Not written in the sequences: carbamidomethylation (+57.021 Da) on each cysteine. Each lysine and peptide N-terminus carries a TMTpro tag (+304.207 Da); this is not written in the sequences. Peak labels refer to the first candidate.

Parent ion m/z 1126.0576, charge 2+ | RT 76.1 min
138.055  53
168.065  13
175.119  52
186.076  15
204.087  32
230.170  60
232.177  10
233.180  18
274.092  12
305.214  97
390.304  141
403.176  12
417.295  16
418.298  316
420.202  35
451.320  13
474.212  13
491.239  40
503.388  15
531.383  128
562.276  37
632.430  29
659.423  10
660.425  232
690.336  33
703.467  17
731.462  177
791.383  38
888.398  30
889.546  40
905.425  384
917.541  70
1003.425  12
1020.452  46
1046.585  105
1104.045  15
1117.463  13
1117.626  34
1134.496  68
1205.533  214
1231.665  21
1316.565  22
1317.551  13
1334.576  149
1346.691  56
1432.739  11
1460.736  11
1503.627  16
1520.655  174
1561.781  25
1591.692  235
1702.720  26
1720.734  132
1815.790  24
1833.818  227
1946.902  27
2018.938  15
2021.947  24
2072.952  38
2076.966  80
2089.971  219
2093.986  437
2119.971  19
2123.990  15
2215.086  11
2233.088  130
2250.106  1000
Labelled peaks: 175.119: y1 +R | 420.202: y4 +GGM | 491.239: y5 +A | 562.276: y6 +A | 690.336: y7 +Q | 791.383: y8 +T | 905.425: y9 +N | 1020.452: y10 +D | 1134.496: y11 +N | 1205.533: y12 +A | 1334.576: y13 +E | 1520.655: y14 +W | 1591.692: y15 +A | 1720.734: y16 +E | 1833.818: y17 +L | 418.298: b1 +I | 531.383: b2 +L | 660.425: b3 +E | 731.462: b4 +A | 917.541: b5 +W | 1046.585: b6 +E | 1117.626: b7 +A | 1231.665: b8 +N | 1346.691: b9 +D | 1460.736: b10 +N | 1561.781: b11 +T | 403.176: y4-NH3 | 474.212: y5-NH3 | 888.398: y9-NH3 | 1003.425: y10-NH3 | 1117.463: y11-NH3 | 1316.565: y13-H2O | 1317.551: y13-NH3 | 1503.627: y14-NH3 | 1702.720: y16-H2O | 390.304: a1 | 503.388: a2 | 632.430: a3 | 703.467: a4 | 889.546: a5 | 1432.739: a10 | 305.214: intact tag
Interpretation: ILEAWEANDNTQAAGGMR, confident, 99%
PTMs: only the fixed ones
Formula: C89[13C]7H152N26[15N]2O32S
Error: -0.8 ppm
Explained intensity: 61%
Backbone bonds with an ion: 15 of 17
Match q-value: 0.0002
Protein: Protein phosphatase 6, regulatory subunit 2 (Ppp6r2, A0A0G2JV49)
Position in protein: 458-475
Protein's organism: Rattus norvegicus
Precursor neutral mass: 2250.101 Da

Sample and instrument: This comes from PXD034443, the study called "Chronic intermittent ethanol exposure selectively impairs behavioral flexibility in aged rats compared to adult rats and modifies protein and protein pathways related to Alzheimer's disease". The analysed material came from Rattus norvegicus. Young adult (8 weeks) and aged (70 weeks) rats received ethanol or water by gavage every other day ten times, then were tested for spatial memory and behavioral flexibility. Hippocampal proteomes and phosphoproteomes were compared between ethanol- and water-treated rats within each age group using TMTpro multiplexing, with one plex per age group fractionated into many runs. Conditions of this sample: material: hippocampus; time: young adult (8 weeks old at start); tmt mix: ethanol gavage and water gavage rats; fraction: 23. Digested with trypsin. These spectra were measured on Q Exactive HF.